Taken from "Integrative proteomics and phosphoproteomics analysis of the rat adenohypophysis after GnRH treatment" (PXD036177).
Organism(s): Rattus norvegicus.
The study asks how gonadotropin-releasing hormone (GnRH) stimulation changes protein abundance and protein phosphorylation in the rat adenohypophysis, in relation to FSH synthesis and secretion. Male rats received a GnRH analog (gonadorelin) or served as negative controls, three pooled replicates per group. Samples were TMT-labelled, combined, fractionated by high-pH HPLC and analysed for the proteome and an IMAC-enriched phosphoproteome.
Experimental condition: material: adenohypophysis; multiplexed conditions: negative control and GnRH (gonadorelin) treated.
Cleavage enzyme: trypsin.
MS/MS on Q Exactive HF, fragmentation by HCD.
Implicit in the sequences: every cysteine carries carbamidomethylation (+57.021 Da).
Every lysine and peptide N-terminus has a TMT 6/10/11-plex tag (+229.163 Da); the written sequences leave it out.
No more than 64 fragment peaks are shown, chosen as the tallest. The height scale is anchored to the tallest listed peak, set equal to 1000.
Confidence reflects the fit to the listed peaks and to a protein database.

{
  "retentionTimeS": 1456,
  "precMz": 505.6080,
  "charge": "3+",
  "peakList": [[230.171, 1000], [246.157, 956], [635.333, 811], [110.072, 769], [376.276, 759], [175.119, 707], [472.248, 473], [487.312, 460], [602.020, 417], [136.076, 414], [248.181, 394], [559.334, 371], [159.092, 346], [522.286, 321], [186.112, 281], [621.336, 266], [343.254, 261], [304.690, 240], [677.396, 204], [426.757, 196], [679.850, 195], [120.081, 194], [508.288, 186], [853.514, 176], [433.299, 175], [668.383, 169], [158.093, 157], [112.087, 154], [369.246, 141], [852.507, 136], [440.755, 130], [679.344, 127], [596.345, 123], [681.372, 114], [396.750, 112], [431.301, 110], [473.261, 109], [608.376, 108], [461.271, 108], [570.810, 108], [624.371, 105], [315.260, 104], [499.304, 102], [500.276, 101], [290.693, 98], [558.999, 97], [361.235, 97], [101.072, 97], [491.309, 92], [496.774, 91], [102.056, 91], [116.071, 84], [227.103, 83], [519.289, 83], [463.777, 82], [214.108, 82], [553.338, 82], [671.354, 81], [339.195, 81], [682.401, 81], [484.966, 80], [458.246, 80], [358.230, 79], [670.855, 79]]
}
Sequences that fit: {"RPPNWYPEAR": "very strong"}
Modified residues: only the fixed ones; Formula: C67[13C]4H104N19[15N]O17; Theoretical neutral mass: 1513.7993 Da; Error: +1.9 ppm; Backbone bonds with an ion: 6 of 9; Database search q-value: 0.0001; Precursor neutral mass: 1513.802 Da
Ions assigned: 102.056 Imm-E; 112.087 Imm-R-NH3; 136.076 Imm-Y; 158.093 y1-NH3; 159.092 Imm-W; 175.119 y1; 230.171 tag ion; 246.157 y2; 290.693 b3²⁺; 440.755 b5²⁺; 472.248 y4; 522.286 b6²⁺; 570.810 b7²⁺; 635.333 b8²⁺; 670.855 b9²⁺; 671.354 b9²⁺+i; 677.396 b4-NH3